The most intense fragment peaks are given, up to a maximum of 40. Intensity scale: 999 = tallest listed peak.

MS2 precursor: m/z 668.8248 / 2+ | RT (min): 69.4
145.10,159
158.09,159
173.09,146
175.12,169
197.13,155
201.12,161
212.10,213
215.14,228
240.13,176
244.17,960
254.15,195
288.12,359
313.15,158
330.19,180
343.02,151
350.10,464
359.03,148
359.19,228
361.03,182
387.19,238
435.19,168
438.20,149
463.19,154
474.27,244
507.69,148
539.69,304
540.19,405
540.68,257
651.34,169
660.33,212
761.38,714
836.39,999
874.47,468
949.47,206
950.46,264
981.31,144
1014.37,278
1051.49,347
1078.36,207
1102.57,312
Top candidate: SM(ox)DLLTADGEIR, 0.99
Precursor error: +0.8 ppm; Bond coverage: 7 of 11; Species: Mycobacterium tuberculosis
Labelled peaks:
  761.38 y7
  874.47 y8
  350.10 b3
  288.12 int(TAD)
  1102.57 y10
  474.27 y4
  660.33 y6
  175.12 y1
  435.19 a4
  158.09 y1-NH3
  463.19 b4

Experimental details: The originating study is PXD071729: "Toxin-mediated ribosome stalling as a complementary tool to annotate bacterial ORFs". Origin (species): Mycobacterium tuberculosis H37Rv. Protease for the digest: trypsin. Recorded on Orbitrap Eclipse.